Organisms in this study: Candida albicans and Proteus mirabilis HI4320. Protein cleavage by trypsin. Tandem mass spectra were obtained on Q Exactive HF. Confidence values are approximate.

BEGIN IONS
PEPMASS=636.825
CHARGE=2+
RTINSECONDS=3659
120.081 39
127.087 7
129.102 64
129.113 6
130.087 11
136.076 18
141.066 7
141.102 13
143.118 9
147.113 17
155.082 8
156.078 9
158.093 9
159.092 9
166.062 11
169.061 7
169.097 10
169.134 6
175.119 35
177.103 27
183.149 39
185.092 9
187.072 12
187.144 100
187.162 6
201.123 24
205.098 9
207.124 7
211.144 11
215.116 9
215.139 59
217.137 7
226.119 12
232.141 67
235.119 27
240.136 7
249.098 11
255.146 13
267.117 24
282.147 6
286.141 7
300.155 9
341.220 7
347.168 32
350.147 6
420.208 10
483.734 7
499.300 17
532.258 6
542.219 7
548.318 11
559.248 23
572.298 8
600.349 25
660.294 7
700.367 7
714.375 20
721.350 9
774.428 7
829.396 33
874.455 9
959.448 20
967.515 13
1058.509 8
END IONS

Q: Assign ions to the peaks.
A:
129.113  immonium R
158.093  y1-NH3
175.119  y1
187.144  a2
215.116  y2-NH3
215.139  b2
232.141  y2
282.147  int(GEL-H2O)
286.141  int(VGE)
300.155  int(GEL)
347.168  y3
542.219  y5-NH3
559.248  y5
660.294  y6
959.448  y9
1058.509  y10

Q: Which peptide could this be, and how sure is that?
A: TLVGELTPDN[Deamidated]GR
Certainty: 99%
Alternatives: none close